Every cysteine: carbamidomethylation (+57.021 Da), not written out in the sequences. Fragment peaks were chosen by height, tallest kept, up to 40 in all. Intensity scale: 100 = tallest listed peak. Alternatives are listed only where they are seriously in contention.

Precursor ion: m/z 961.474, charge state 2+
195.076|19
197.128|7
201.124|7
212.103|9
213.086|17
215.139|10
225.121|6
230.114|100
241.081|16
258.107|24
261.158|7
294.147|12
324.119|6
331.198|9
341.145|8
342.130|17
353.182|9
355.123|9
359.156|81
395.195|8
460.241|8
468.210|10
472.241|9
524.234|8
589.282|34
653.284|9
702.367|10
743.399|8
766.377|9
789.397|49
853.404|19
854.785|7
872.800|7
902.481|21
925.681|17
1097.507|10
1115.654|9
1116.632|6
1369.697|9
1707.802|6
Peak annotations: y2 +M[Oxidation]K (294.147), y3 +T (395.195), y4 +E (524.234), y5 +E (653.284), y6 +L (766.377), y7 +S (853.404), b2 +TQ (230.114), b3 +E (359.156), b4 +I (472.241), y3-CH4SO (331.198), y4-CH4SO (460.241), y5-CH4SO (589.282), y6-CH4SO (702.367), y7-CH4SO (789.397), y8-CH4SO (902.481), b2-H2O (212.103), b2-NH3 (213.086), b3-H2O (341.145), b3-NH3 (342.130), int. LS (201.124), int. QE (258.107)
Proposed peptide: TQEIQENLLSLEETM[Oxidation]K (confidence 99%)
Elemental formula: C80H136N20O32S | From protein: Rho guanine nucleotide exchange factor 1 (ARHGEF1, Q92888) | Position in protein: 867-882 | Protein's organism: Homo sapiens | Observed mass: 1920.933 Da | Order not fixed by the main ion series: T1-Q2, Q5-L9, M15-K16

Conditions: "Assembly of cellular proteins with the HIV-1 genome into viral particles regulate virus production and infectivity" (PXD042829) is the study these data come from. Source organism: Homo sapiens. Conditions of this sample: strain: SupT1; material: Flag immunoprecipitate from cell lysate. Protease for the digest: trypsin. Spectrometer: Q Exactive. Peaks come from MaxQuant's processed lists, in which most multiply charged fragments are given as 1+.